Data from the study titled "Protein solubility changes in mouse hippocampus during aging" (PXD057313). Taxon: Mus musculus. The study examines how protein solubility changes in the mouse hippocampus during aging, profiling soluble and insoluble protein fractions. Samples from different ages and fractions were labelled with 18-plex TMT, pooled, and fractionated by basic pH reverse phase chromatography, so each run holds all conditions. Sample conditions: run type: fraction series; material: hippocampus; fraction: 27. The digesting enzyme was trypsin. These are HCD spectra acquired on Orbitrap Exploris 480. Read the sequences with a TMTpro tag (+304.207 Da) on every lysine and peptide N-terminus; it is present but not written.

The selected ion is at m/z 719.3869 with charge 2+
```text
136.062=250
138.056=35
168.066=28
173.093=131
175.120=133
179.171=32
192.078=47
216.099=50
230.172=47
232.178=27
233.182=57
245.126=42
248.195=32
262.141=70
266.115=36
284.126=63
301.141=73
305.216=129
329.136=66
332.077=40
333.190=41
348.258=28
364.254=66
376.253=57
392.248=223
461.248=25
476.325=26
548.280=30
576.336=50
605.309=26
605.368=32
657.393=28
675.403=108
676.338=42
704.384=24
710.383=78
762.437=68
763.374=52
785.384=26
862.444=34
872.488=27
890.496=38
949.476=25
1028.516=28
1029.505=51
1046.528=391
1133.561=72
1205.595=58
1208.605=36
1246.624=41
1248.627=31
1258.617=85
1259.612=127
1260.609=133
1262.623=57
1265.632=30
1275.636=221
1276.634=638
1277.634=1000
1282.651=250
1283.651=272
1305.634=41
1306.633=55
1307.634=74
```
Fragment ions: {"175.120": "y1+", "333.190": "y3+", "461.248": "y4+", "548.280": "y5+", "676.338": "y6+", "763.374": "y7+", "862.444": "y8+", "949.476": "y9+", "1046.528": "y10+", "392.248": "b1+", "576.336": "b3+", "675.403": "b4+", "762.437": "b5+", "890.496": "b6+", "245.126": "y2-NH3+", "1028.516": "y10-H2O+", "1029.505": "y10-NH3+", "657.393": "b4-H2O+", "872.488": "b6-H2O+", "1246.624": "b10-NH3+", "364.254": "a1+", "710.383": "precursor-H2O++", "305.216": "intact tag"}
Candidate sequences: {"SPSVSQSQASR": "high, 99%"}
Monoisotopic mass: 1436.7544 Da
Species: Mus musculus
Stretches of unproven order: A9-S10